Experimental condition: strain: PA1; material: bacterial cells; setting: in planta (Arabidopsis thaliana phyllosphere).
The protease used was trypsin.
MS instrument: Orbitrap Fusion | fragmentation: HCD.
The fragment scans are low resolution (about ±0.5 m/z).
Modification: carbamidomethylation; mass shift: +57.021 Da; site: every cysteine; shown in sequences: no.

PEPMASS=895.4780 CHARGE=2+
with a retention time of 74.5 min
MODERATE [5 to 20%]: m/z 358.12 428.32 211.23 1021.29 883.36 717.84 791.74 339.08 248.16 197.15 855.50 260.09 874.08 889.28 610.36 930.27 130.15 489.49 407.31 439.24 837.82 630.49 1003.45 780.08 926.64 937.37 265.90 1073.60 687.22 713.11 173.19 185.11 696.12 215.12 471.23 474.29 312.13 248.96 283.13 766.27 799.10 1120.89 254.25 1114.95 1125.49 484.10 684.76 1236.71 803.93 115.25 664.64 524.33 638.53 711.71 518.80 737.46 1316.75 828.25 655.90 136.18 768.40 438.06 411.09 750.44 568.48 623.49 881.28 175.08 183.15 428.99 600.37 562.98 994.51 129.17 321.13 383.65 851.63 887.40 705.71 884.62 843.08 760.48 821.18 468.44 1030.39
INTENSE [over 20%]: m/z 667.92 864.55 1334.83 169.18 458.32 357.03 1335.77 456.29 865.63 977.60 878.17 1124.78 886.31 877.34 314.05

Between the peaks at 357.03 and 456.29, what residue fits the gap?
The spacing of 99.26 matches valine (V), whose residue mass is 99.07.

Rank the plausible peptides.
DGSPVPLFLPHGDPITK - 99%

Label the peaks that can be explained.
248.16 is y2 | 458.32 is y4 | 630.49 is y6 | 864.55 is y8 | 977.60 is y9 | 489.49 is y9^2 | 1124.78 is y10 | 562.98 is y10^2 | 1334.83 is y12 | 667.92 is y12^2 | 173.19 is b2 | 260.09 is b3 | 357.03 is b4 | 456.29 is b5 | 926.64 is b9 | 129.17 is y1-18 | 130.15 is y1-17 | 750.44 is y7-17 | 428.32 is a5 | 865.63 is y8 M+1 | 1335.77 is y12 M+1

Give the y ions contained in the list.
y2, y4, y6, y8, y9, y10 and y12.

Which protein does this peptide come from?
ABC transporter permease (BK022_09145, A0A1S1P1R1), residues 107 to 123; the same sequence is also encoded elsewhere (other genes: 1).

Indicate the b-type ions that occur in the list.
b2, b3, b4, b5 and b9.

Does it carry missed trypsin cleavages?
Missed cleavages: none.